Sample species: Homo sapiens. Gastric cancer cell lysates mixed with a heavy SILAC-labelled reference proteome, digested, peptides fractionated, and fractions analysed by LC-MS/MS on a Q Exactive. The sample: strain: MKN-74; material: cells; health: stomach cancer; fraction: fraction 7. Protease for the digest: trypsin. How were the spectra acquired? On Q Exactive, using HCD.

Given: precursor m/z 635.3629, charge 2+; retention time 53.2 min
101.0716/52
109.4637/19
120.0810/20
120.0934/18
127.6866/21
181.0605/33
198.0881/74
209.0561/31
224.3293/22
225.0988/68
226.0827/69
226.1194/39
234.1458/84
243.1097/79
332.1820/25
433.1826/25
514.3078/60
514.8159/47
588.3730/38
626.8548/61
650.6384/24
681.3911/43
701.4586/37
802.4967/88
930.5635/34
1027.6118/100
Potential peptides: {"QNPQTLQLISK": "99%"}
Modifications: none | Formula: C55H96N16O18 | Calculated mass: 1268.7089 Da | Protein match: Mediator of RNA polymerase II transcription subunit 17 (MED17, Q9NVC6) | Location: 139-149
Labelled peaks: 101.0716 -> a1; 225.0988 -> b2-H2O; 226.0827 -> b2-NH3; 226.1194 -> int. PQ; 234.1458 -> y2; 243.1097 -> b2; 514.3078 -> y9 2+; 588.3730 -> y5; 626.8548 -> parent-NH3 2+; 681.3911 -> int. PQTLQL; 701.4586 -> y6; 802.4967 -> y7; 930.5635 -> y8; 1027.6118 -> y9